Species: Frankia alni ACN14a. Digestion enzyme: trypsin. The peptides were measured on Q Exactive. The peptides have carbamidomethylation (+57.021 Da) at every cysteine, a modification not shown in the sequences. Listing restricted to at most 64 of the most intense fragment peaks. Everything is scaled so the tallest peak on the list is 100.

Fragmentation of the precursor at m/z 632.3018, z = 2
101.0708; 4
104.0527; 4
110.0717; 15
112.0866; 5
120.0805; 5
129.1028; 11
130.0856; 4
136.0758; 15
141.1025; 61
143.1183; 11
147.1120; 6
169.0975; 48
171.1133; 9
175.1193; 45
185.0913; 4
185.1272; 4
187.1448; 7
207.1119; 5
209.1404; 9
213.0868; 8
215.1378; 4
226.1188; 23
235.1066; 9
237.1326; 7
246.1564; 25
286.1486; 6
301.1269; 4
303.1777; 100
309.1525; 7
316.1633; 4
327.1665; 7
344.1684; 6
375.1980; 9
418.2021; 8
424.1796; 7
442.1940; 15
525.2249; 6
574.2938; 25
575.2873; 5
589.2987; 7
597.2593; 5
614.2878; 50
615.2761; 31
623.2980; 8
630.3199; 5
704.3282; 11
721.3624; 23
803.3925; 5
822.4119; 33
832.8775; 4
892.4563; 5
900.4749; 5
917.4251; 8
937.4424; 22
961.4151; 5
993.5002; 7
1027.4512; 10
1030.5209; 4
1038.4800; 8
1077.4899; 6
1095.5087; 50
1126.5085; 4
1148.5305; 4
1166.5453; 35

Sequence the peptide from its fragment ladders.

The precursor appears at m/z 632.3018 with charge 2+; its neutral mass is 1262.589 Da.

Series: y; read from: C-terminus; start: water plus a proton (19.018):
y1 175.1193: +156.1015 = R
y2 303.1777: +128.0584 = Q
y3 418.2021: +115.0244 = D
y? 574.2938: +156.0917 = tentatively R, or G + V, order unknown
y? 721.3624: +147.0686 = F
y? 822.4119: +101.0495 = T
y? 937.4424: +115.0305 = D
y? 1038.4800: +101.0376 = T
y? 1095.5087: +57.0287 = G
y? 1166.5453: +71.0366 = A
Mass difference, last y ion to MH+: 97.05 = P

b fragments, read from the N-terminus, starting with one proton (1.007):
b2 169.0975: +168.0902 = tentatively A + P, order unknown
b3 226.1188: +57.0213 = G
b4 327.1665: +101.0477 = T
b5 442.1940: +115.0275 = D

Sequence with mass gaps: PAGTDTF[156.0917]DQR.

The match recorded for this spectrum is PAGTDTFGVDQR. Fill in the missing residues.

GV weighs 156.090, for the gap of 156.0917.
Its calculated mass is 1262.589 Da, and the precursor gives 1262.589.

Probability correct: 99%
Fragment ions:
- 101.0708: immonium Q
- 112.0866: immonium R-NH3
- 120.0805: immonium F
- 141.1025: a2
- 169.0975: b2
- 175.1193: y1
- 226.1188: b3
- 286.1486: y2-NH3
- 303.1777: y2
- 309.1525: b4-H2O
- 327.1665: b4
- 418.2021: y3
- 424.1796: b5-H2O
- 442.1940: b5
- 574.2938: y5
- 623.2980: precursor-H2O²⁺
- 721.3624: y6
- 822.4119: y7
- 937.4424: y8
- 1038.4800: y9
- 1077.4899: y10-H2O
- 1095.5087: y10
- 1148.5305: y11-H2O
- 1166.5453: y11